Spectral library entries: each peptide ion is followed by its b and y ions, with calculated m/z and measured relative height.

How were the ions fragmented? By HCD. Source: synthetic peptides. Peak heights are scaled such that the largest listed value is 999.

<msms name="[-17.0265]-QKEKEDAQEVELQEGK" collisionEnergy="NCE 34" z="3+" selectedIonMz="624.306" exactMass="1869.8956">
<mass_to_charge>147.113 204.134 240.134 287.663 333.177 369.177 371.174 401.719 406.693 461.235 470.722 497.272 535.243 574.320 584.778 626.314 649.299 703.362 741.341 751.870 802.430 812.378 816.392 931.473 940.437 1059.532 1069.480 1168.548 1297.591</mass_to_charge>
<int>60 310 250 20 360 150 170 30 100 310 140 90 190 629 40 100 30 999 210 20 549 280 20 330 200 20 240 40 30</int>
<annotation>"y1" "y2" "b2" "y5(2+)" "y3" "b3" "b6(2+)" "y7(2+)" "b7(2+)" "y4" "b8(2+)" "b4" "b9(2+)" "y5" "b10(2+)" "b5" "b11(2+)" "y6" "b6" "y13(2+)" "y7" "b7" "y14(2+)" "y8" "b8" "y9" "b9" "b10" "b11"</annotation>
</msms>

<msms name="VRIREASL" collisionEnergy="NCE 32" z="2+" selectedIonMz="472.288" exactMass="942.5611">
<mass_to_charge>132.102 219.134 256.177 263.185 327.706 363.224 369.261 406.741 575.315 688.399</mass_to_charge>
<int>724 867 241 285 702 318 55 560 373 999</int>
<annotation>"y1" "y2" "b2" "b4(2+)" "b5(2+)" "b6(2+)" "b3" "b7(2+)" "y5" "y6"</annotation>
</msms>

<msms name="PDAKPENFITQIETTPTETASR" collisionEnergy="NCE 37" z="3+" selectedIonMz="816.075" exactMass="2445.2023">
<mass_to_charge>175.119 213.087 262.151 284.124 333.188 376.682 381.193 412.219 434.236 450.217 557.282 563.278 638.314 664.326 752.357 761.379 862.427 899.426 963.474 1012.510 1092.517 1113.557 1205.601 1241.616 1333.659 1434.707</mass_to_charge>
<int>190 140 50 100 60 40 100 170 190 70 110 110 100 140 360 999 270 490 529 210 500 90 200 160 90 100</int>
<annotation>"y1" "b2" "y2" "b3" "y3" "b7(2+)" "y7(2+)" "b4" "y4" "b8(2+)" "b10(2+)" "y5" "b6" "y6" "b7" "y7" "y8" "b8" "y9" "b9" "y10" "b10" "y11" "b11" "y12" "y13"</annotation>
</msms>

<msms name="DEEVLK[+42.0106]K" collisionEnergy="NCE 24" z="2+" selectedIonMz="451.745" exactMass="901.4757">
<mass_to_charge>147.113 245.077 265.189 317.218 329.710 374.119 394.232 430.302 473.188 529.371 586.272 658.413 787.456</mass_to_charge>
<int>210 709 10 250 70 260 20 509 90 440 50 999 80</int>
<annotation>"y1" "b2" "y4(2+)" "y2" "y5(2+)" "b3" "y6(2+)" "y3" "b4" "y4" "b5" "y5" "y6"</annotation>
</msms>

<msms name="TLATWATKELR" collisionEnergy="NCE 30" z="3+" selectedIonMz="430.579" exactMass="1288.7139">
<mass_to_charge>175.119 215.139 273.174 286.176 288.203 323.698 359.216 417.246 452.256 502.780 538.298 545.341 594.840 646.388 717.425 903.505 1004.552</mass_to_charge>
<int>100 260 20 30 240 20 70 100 529 380 999 150 130 480 669 290 50</int>
<annotation>"y1" "b2" "y4(2+)" "b3" "y2" "y5(2+)" "y6(2+)" "y3" "y7(2+)" "y8(2+)" "y9(2+)" "y4" "y10(2+)" "y5" "y6" "y7" "y8"</annotation>
</msms>